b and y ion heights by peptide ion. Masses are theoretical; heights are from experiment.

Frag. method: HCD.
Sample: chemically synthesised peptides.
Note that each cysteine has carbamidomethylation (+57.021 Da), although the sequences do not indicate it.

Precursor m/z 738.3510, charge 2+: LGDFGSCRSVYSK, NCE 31
147.113 (35) y1 / 171.113 (12) b2 / 234.145 (82) y2 / 286.140 (48) b3 / 397.208 (48) y3
433.208 (4) b4 / 490.230 (3) b5 / 490.716 (5) b9(2+) / 496.277 (3) y4 / 522.251 (11) y9(2+)
540.251 (7) b10(2+) / 583.309 (6) y5 / 595.785 (100) y10(2+) / 621.782 (3) b11(2+) / 653.298 (30) y11(2+)
665.298 (3) b12(2+) / 681.809 (47) y12(2+) / 739.410 (6) y6 / 893.393 (6) b8 / 899.440 (9) y7
980.425 (9) b9 / 986.472 (16) y8 / 1043.494 (48) y9 / 1079.494 (45) b10 / 1190.562 (16) y10
1242.557 (49) b11 / 1305.589 (8) y11 / 1329.589 (20) b12 / 1362.611 (12) y12

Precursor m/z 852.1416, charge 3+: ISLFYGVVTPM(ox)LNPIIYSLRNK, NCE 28
201.123 (36) b2 / 261.156 (21) y2 / 314.207 (29) b3 / 417.257 (8) y3 / 461.276 (22) b4
552.332 (13) y9(2+) / 617.373 (11) y5 / 624.339 (10) b5 / 681.361 (6) b6 / 780.429 (48) b7
780.436 (48) y6 / 787.940 (100) y13(2+) / 838.464 (74) y14(2+) / 879.497 (11) b8 / 887.998 (66) y15(2+)
893.520 (15) y7 / 937.532 (14) y16(2+) / 966.043 (83) y17(2+) / 1047.574 (57) y18(2+) / 1103.657 (37) y9
1121.109 (12) y19(2+) / 1217.700 (13) y10 / 1574.872 (17) y13

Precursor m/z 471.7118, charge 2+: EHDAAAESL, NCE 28
110.071 (2) Imm-H / 132.102 (59) y1 / 219.134 (100) y2 / 262.609 (1) b5(2+) / 267.109 (13) b2
298.127 (4) b6(2+) / 348.177 (2) y3 / 362.648 (5) b7(2+) / 382.136 (12) b3 / 406.164 (3) b8(2+)
453.173 (19) b4 / 524.210 (47) b5 / 595.247 (63) b6 / 724.290 (79) b7 / 811.322 (35) b8

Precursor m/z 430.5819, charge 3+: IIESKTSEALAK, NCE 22
147.113 (3) y1 / 218.150 (3) y2 / 227.175 (18) b2 / 286.176 (1) b5(2+) / 331.234 (1) y3
336.700 (1) b6(2+) / 356.218 (1) b3 / 360.200 (1) y7(2+) / 402.271 (2) y4 / 424.248 (3) y8(2+)
443.250 (1) b4 / 467.764 (14) y9(2+) / 480.256 (1) b9(2+) / 531.314 (1) y5 / 532.285 (100) y10(2+)
588.827 (66) y11(2+) / 618.346 (3) y6 / 719.393 (6) y7 / 847.488 (1) y8 / 934.520 (2) y9
959.504 (1) b9

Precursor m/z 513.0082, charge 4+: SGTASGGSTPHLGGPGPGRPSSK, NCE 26
145.061 (6) b2 / 147.113 (2) y1 / 246.108 (14) b3 / 317.146 (5) b4 / 364.706 (2) y7(2+)
404.178 (2) b5 / 416.227 (1) y13(3+) / 441.743 (2) y9(2+) / 448.577 (6) y14(3+) / 461.199 (1) b6
470.254 (2) y10(2+) / 482.260 (2) y15(3+) / 498.765 (9) y11(2+) / 511.271 (2) y16(3+) / 530.278 (12) y17(3+)
549.285 (54) y18(3+) / 555.307 (6) y12(2+) / 578.296 (100) y19(3+) / 601.975 (23) y20(3+) / 623.836 (3) y13(2+)
634.973 (1) b22(3+) / 635.657 (1) y21(3+) / 672.363 (23) y14(2+) / 722.886 (4) y15(2+) / 728.405 (2) y7
766.402 (3) y16(2+) / 785.426 (2) y8 / 794.913 (9) y17(2+) / 823.424 (16) y18(2+) / 866.940 (7) y19(2+)
996.522 (1) y11 / 1109.606 (1) y12

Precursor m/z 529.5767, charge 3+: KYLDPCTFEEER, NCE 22
175.119 (6) y1 / 217.106 (1) y3(2+) / 281.627 (4) y4(2+) / 292.166 (2) b2 / 304.162 (11) y2
309.168 (4) b5(2+) / 355.161 (32) y5(2+) / 389.184 (6) b6(2+) / 405.250 (8) b3 / 405.685 (15) y6(2+)
433.204 (35) y3 / 439.707 (11) b7(2+) / 485.700 (2) y7(2+) / 513.242 (7) b8(2+) / 520.277 (56) b4
534.227 (30) y8(2+) / 562.247 (100) y4 / 577.763 (8) b9(2+) / 591.740 (8) y9(2+) / 617.329 (7) b5
642.284 (2) b10(2+) / 706.806 (1) b11(2+) / 709.315 (80) y5 / 729.814 (1) y11(2+) / 777.360 (27) b6
810.363 (58) y6 / 878.408 (33) b7 / 970.393 (2) y7 / 1025.476 (5) b8 / 1067.446 (1) y8

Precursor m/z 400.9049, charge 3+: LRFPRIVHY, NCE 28
182.081 (35) y1 / 266.150 (1) y4(2+) / 270.192 (2) b2 / 319.140 (6) y2 / 335.711 (12) b5(2+)
392.253 (10) b6(2+) / 417.261 (2) b3 / 418.208 (1) y3 / 441.787 (61) b7(2+) / 466.261 (3) y7(2+)
510.317 (100) b8(2+) / 531.293 (1) y4 / 783.499 (1) b6 / 882.567 (2) b7